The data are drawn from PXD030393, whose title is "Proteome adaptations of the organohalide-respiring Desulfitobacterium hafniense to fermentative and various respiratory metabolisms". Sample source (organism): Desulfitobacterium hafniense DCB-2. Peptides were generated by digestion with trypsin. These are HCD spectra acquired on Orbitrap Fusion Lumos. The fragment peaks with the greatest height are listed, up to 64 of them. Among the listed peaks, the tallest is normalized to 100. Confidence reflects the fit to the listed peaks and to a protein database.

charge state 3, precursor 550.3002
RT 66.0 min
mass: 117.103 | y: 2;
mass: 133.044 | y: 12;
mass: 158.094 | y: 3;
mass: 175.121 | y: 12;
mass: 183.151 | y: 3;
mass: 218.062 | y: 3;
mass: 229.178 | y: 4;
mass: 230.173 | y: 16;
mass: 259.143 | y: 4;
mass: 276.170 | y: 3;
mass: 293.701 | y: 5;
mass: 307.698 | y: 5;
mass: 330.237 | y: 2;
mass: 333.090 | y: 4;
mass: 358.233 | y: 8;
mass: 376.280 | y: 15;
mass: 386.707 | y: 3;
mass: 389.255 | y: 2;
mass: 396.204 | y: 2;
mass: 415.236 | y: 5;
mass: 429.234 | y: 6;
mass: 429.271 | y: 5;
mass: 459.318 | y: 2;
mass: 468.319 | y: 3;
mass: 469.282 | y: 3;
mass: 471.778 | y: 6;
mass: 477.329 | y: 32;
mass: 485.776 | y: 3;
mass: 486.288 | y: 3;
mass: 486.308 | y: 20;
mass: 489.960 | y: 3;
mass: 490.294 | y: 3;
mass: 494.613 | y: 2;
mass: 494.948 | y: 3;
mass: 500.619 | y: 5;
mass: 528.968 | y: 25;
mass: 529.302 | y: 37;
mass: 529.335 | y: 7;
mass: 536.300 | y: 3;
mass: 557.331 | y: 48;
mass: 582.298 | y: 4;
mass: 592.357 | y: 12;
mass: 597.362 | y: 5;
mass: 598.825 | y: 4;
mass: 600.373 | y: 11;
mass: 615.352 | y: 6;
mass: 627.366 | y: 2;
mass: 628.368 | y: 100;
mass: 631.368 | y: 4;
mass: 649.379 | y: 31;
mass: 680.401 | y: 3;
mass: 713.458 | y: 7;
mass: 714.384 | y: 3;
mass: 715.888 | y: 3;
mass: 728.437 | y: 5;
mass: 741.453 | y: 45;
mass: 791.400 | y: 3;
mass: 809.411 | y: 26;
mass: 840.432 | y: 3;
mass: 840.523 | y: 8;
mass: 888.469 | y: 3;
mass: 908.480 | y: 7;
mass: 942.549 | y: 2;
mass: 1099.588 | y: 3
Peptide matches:
1. (tmt)-RVEM(ox)C(cam)LEPLTR (0.90)
Mods: a TMT 6/10/11-plex tag on the N-terminus, oxidation on M4 and carbamidomethylation on C5 | Molecular formula: C66[13C]4H122N19[15N]O21S2 | Monoisotopic mass: 1647.8639 Da | Precursor mass error: +9.0 ppm | Protein match: ATP phosphoribosyltransferase regulatory subunit (hisZ, B8FP16) | Organism: Desulfitobacterium hafniense | Order not shown by the fragments: R1-E3
Annotation: [(133.044, "C(cam) immonium"), (158.094, "y1-NH3"), (175.121, "y1"), (230.173, "tag ion"), (259.143, "y2-NH3"), (276.170, "y2"), (307.698, "b3++"), (389.255, "y3"), (468.319, "b2-NH3"), (469.282, "y4-NH3"), (486.308, "y4"), (528.968, "precursor-CH4SO+++"), (529.302, "precursor-CH4SO+++ isotope"), (582.298, "b7++"), (597.362, "b3-NH3"), (615.352, "y5"), (728.437, "y6"), (888.469, "y7"), (1099.588, "b7-CH4SO")]